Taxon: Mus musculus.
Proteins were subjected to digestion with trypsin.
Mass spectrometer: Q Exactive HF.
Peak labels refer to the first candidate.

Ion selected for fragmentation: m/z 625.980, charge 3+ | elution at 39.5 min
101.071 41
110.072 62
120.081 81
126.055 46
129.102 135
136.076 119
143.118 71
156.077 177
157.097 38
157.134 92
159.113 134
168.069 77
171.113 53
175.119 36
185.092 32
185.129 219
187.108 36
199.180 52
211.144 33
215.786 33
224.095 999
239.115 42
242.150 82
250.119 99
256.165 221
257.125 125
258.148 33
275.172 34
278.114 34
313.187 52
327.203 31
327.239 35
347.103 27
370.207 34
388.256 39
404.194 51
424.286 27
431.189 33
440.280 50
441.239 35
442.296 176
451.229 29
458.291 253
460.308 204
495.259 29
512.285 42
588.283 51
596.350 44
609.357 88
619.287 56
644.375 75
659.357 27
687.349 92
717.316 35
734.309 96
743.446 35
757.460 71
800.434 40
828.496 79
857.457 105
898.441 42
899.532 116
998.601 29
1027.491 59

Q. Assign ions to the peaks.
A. 156.077 = y(1) | 257.125 = y(2) | 404.194 = y(3) | 619.287 = y(5) | 734.309 = y(6) | 588.283 = b(5) | 687.349 = b(6) | 800.434 = b(7) | 857.457 = b(8) | 239.115 = y(2)-18 | 659.357 = a(6) | 101.071 = immonium Q | 110.072 = immonium H | 120.081 = immonium F

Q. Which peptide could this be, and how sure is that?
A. KLGC(cam)EVLGVSVDSQFTH
Confidence: 99%